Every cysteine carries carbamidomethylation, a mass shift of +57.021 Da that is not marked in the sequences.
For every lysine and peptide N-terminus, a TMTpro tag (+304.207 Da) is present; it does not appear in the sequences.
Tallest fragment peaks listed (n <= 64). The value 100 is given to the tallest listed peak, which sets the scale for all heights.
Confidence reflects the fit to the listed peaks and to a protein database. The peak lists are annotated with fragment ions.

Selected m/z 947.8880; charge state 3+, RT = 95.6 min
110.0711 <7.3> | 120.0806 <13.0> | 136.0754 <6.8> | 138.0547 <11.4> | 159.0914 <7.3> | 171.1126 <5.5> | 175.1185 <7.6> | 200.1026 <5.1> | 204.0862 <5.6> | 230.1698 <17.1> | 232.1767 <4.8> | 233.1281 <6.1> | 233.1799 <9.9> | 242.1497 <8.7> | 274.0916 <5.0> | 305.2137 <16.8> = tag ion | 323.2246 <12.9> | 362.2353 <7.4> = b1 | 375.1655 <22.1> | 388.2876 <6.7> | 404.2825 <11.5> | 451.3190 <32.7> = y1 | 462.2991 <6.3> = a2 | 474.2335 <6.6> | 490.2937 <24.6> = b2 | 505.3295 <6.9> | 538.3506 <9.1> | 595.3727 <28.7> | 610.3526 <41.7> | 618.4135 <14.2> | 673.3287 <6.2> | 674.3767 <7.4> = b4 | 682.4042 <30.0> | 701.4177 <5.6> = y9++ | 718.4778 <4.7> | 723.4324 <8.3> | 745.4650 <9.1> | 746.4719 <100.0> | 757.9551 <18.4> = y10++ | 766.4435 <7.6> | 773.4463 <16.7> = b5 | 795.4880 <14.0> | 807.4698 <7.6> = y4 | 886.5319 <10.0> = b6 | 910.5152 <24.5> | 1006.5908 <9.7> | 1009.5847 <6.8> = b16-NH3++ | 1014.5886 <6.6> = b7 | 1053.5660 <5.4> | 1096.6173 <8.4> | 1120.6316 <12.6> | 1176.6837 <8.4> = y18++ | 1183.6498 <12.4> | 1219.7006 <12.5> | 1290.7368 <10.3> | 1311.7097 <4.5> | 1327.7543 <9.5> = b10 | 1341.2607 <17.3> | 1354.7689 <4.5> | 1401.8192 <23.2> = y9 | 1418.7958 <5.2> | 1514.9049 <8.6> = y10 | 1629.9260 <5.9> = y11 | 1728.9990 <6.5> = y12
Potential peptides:
- GQPSVLQVVN[Deamidated]LPIVERPVCK, probability 99%
Elemental formula: C115[13C]14H219N29[15N]4O35S | Calculated mass: 2840.6443 Da | Intensity explained: 28% | Bonds covered: 12 of 19 | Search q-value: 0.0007 | Species: Homo sapiens | Order not shown by the fragments: P3-S4, P12-R16, P17-C19

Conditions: The specimen is from Homo sapiens. Digestion: trypsin. The peptide ions were fragmented by HCD; the mass spectrometer was Orbitrap Exploris 480.